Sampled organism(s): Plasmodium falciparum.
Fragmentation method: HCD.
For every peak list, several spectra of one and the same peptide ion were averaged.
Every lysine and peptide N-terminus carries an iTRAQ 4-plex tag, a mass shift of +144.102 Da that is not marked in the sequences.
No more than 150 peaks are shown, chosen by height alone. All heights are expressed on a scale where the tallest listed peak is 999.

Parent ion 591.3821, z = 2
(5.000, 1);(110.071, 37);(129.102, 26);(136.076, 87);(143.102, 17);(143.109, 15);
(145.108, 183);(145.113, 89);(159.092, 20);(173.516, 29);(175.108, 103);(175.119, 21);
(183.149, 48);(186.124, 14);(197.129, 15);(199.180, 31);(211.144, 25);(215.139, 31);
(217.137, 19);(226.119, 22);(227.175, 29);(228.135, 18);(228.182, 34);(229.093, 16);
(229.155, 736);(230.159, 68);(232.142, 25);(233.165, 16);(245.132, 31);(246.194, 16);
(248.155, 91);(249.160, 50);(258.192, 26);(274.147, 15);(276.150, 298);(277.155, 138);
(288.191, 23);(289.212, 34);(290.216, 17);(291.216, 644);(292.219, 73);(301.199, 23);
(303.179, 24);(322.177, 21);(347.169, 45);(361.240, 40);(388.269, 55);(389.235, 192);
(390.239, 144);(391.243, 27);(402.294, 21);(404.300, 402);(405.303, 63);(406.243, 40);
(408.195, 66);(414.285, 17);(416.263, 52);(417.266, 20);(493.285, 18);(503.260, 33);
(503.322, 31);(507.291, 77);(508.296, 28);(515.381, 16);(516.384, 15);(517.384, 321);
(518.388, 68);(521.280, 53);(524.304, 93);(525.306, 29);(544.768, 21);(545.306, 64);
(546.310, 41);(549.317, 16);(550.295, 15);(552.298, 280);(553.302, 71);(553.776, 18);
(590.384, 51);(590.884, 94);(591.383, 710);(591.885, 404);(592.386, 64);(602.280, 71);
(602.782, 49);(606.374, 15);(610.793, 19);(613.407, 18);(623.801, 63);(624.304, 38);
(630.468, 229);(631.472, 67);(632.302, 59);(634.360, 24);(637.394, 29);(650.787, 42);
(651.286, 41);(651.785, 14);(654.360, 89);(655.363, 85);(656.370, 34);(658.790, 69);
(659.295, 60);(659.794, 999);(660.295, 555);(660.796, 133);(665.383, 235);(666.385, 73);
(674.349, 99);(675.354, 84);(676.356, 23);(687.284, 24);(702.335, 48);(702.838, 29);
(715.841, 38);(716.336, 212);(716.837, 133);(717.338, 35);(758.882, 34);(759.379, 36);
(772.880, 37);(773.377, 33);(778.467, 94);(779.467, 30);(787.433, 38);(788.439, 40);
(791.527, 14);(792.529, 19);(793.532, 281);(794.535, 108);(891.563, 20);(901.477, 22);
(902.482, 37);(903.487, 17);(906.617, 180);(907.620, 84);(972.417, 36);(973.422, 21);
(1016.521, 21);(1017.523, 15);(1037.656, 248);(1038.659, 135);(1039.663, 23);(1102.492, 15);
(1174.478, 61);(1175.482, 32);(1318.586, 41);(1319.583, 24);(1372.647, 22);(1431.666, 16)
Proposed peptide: MIYILIK
Match confidence: moderate, 65%
Other contenders: MIYLLIK (very low, 35%)
Annotated peaks for the leading candidate: [(291.22, "y1 +K"), (404.30, "y2 +I"), (517.38, "y3 +L"), (630.47, "y4 +I"), (793.53, "y5 +Y"), (906.62, "y6 +I"), (276.15, "b1 +M"), (389.24, "b2 +I"), (552.30, "b3 +Y"), (665.38, "b4 +I"), (778.47, "b5 +L"), (248.16, "a1"), (361.24, "a2"), (524.30, "a3"), (637.39, "a4"), (591.38, "precursor++"), (199.18, "int(IL-CO)"), (227.18, "int(IL)"), (249.16, "int(IY-CO)"), (277.16, "int(IY)"), (390.24, "int(IYI)"), (503.32, "int(IYIL)"), (136.08, "imm Y"), (145.11, "whole tag"), (292.22, "y1 13C"), (391.24, "int(IYI) 13C"), (405.30, "y2 13C"), (518.39, "y3 13C"), (525.31, "a3 13C"), (553.30, "b3 13C"), (591.89, "precursor++ 13C"), (592.39, "precursor++ 13C2"), (631.47, "y4 13C"), (666.39, "b4 13C"), (779.47, "b5 13C"), (794.54, "y5 13C"), (907.62, "y6 13C")]